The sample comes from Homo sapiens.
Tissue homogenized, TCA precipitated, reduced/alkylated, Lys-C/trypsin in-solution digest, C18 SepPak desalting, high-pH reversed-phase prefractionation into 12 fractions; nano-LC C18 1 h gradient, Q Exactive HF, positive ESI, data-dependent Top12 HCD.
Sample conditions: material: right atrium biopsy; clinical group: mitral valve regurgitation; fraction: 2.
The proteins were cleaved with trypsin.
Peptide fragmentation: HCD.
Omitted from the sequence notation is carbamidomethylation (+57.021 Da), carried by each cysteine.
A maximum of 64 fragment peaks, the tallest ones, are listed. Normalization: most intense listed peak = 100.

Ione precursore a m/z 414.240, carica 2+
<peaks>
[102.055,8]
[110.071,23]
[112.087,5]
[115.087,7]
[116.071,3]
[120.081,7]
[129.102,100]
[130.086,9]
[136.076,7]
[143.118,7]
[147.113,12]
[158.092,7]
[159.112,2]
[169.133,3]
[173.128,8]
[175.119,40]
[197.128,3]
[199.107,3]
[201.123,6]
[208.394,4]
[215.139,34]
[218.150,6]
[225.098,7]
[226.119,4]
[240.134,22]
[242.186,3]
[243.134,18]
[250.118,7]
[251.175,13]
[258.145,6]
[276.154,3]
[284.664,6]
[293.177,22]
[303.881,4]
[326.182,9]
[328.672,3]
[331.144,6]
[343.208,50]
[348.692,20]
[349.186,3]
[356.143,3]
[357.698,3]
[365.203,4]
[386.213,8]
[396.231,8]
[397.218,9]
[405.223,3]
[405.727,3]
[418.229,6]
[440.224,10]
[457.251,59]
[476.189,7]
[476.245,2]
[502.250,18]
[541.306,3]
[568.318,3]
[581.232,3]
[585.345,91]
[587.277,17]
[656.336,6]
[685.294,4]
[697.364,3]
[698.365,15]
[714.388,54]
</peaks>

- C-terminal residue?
  Arginine, R.

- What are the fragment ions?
  imm. E = 102.055; imm. R-17 = 112.087; y1-17 = 158.092; y1 = 175.119; a2 = 215.139; internal EK-18 = 240.134; b2 = 243.134; internal EK = 258.145; y5-17(2+) = 284.664; y5(2+) = 293.177; y3-17 = 326.182; y3 = 343.208; y6-18(2+) = 348.692; y6-17(2+) = 349.186; y6(2+) = 357.698; parent-17(2+) = 405.727; y4-17 = 440.224; y4 = 457.251; y5-17 = 568.318; y5 = 585.345; y6-17 = 697.364; y6 = 714.388

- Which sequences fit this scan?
  IEKNPAR
Confidence: 99%